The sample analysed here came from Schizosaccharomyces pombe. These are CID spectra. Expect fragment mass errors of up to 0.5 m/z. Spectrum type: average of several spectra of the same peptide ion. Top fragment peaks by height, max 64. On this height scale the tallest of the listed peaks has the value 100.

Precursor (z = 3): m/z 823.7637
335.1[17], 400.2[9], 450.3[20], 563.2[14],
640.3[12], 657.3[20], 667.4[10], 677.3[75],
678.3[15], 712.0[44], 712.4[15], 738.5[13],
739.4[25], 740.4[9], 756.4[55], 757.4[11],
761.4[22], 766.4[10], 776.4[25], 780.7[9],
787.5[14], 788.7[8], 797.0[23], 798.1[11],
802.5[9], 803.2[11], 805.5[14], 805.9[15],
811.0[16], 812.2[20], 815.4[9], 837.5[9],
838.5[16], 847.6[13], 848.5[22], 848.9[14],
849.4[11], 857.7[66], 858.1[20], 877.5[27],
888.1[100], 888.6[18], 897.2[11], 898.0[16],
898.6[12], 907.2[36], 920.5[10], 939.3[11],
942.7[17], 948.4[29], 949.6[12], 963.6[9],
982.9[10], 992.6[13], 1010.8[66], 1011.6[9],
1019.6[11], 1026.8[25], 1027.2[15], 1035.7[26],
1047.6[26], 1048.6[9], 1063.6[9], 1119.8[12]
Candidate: NEGVSGIVPTLQNIVATVNLDC(cam)R [near certain]
Elemental formula: C104H177N31O36S
Theoretical neutral mass: 2468.2693 Da
Cleavages seen: 12 of 22
Protein match: TATA-box-binding protein (tbp1, P17871)
Protein positions: 48-70
Species: Schizosaccharomyces pombe
Residues the ladder does not order: N1-V4, S5-G6, P9-I14, C22-R23
Annotated peaks:
335.1,y2
400.2,b4
450.3,y3
563.2,y4
640.3,b7-17
657.3,b7
677.3,y5
678.3,y5 isotope
712.0,b14(2+)
739.4,b8-17
740.4,b8-17 isotope
756.4,b8
757.4,b8 isotope
761.4,b15(2+)
776.4,y6
797.0,b16(2+)
847.6,b17(2+)
857.7,y15(2+)
877.5,y7
888.1,b18-18(2+)
897.2,b18(2+)
907.2,y16(2+)
948.4,y8
949.6,y8 isotope
963.6,y17(2+)
1010.8,b20(2+)
1035.7,y19(2+)
1047.6,y9
1048.6,y9 isotope